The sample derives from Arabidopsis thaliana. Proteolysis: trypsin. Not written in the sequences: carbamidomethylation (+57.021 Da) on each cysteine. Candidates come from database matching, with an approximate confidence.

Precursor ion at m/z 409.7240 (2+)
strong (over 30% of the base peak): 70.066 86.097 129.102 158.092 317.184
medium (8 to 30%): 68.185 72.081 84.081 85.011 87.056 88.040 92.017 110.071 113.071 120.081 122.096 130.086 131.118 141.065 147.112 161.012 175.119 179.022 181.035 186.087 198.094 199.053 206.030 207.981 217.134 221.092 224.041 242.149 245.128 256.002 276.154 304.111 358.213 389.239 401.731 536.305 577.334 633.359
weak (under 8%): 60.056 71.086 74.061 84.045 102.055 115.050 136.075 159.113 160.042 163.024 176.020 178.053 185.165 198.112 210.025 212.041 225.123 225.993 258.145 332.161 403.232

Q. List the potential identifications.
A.
1) NAPFLEK	secure

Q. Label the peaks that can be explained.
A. Imm-P 70.066, Imm-E-H2O 84.045, Imm-K-NH3 84.081, Imm-L/I 86.097, a1 87.056, Imm-E 102.055, Imm-F 120.081, y1-H2O 129.102, y1-NH3 130.086, y1 147.112, a2 158.092, b2 186.087, int. PF-CO 217.134, int. PF 245.128, y2-H2O 258.145, y2 276.154, y5 2+ 317.184, int. PFL 358.213, y3 389.239, y4 536.305, y5 633.359

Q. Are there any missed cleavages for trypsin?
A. Zero missed sites.